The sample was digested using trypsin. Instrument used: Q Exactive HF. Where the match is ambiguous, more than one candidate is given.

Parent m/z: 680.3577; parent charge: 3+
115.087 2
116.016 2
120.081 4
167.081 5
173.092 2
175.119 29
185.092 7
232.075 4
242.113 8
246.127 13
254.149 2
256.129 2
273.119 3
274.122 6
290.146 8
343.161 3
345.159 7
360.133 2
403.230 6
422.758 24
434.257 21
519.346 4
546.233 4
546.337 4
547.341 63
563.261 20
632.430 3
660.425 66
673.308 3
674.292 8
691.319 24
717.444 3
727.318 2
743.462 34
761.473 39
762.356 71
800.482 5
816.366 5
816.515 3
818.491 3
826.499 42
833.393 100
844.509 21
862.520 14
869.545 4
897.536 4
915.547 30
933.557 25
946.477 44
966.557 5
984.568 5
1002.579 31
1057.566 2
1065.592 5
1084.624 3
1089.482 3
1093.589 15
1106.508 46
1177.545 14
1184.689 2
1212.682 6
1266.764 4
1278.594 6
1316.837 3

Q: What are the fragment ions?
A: 175.119 [y1], 290.146 [y2], 403.230 [y3], 563.261 [y4], 691.319 [y5], 762.356 [y6], 833.393 [y7], 946.477 [y8], 1106.508 [y9], 1177.545 [y10], 1278.594 [y11], 434.257 [b1], 547.341 [b2], 660.425 [b3], 761.473 [b4], 862.520 [b5], 933.557 [b6], 1093.589 [b7], 273.119 [y2-NH3], 546.233 [y4-NH3], 673.308 [y5-H2O], 674.292 [y5-NH3], 816.366 [y7-NH3], 1089.482 [y9-NH3], 743.462 [b4-H2O], 844.509 [b5-H2O], 915.547 [b6-H2O], 519.346 [a2], 632.430 [a3], 1065.592 [a7], 173.092 [int(TA)], 232.075 [int(AC[Carbamidomethyl])], 246.127 [int(C[Carbamidomethyl]L-CO)], 274.122 [int(C[Carbamidomethyl]L)], 345.159 [int(AC[Carbamidomethyl]L)], 360.133 [int(AQC[Carbamidomethyl])]

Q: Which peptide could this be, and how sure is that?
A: [TMTpro]-EILTTAC[Carbamidomethyl]LAAQC[Carbamidomethyl]IDR (99%)

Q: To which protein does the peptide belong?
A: Myotubularin-related protein 9 (Mtmr9, A6K6G4), residues 310 to 324.

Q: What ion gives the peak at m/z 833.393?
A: The identity of the m/z 833.393 peak is y7: the last 7 residues (AAQCIDR), charge 1+.